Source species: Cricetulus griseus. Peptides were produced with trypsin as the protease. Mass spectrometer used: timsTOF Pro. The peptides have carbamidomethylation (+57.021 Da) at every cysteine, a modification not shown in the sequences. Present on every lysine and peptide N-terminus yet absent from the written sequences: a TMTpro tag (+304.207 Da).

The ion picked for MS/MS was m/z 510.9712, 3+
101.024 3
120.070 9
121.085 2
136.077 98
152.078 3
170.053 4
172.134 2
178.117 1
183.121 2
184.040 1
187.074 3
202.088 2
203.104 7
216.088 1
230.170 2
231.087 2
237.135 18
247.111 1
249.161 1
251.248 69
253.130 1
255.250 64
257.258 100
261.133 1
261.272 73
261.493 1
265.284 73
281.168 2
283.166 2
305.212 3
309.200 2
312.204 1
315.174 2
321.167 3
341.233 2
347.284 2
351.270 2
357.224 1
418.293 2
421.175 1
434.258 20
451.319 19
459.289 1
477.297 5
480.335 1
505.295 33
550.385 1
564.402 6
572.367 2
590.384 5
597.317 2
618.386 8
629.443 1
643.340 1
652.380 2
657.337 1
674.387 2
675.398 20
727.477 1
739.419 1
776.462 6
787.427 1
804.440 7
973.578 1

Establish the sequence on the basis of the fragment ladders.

The uncharged mass of the precursor at m/z 510.9712 (3+) is 1529.892 Da.

y series from the C-terminal end, starting value H2O + H+ (19.018):
y1 451.319: +432.301 = K(+304.21)
y2 564.402: +113.083 = L/I
y3 727.477: +163.075 = Y
Gap between the last y ion and the whole peptide (MH+): 803.42 = an unassigned stretch

b ladder, read from the N-terminal end, beginning with a proton (1.007):
b1 434.258: +433.251 = E with the terminal +304.21
b2 505.295: +71.037 = A
b3 618.386: +113.091 = L/I
b4 675.398: +57.012 = G
b5 804.440: +129.042 = E
Subtract the last b ion from the whole peptide (MH+, less water): 708.45 = an unassigned stretch

The peptide EALGEYLK is the match, with a theoretical mass of 1529.895 Da. The ladders do not distinguish L from I.

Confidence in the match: confident, 99%
Fragment matches: [(451.319, "y1 +K"), (564.402, "y2 +L"), (727.477, "y3 +Y"), (434.258, "b1 +E"), (505.295, "b2 +A"), (618.386, "b3 +L"), (675.398, "b4 +G"), (804.440, "b5 +E"), (477.297, "a2"), (590.384, "a3"), (136.077, "immonium Y"), (305.212, "intact tag")]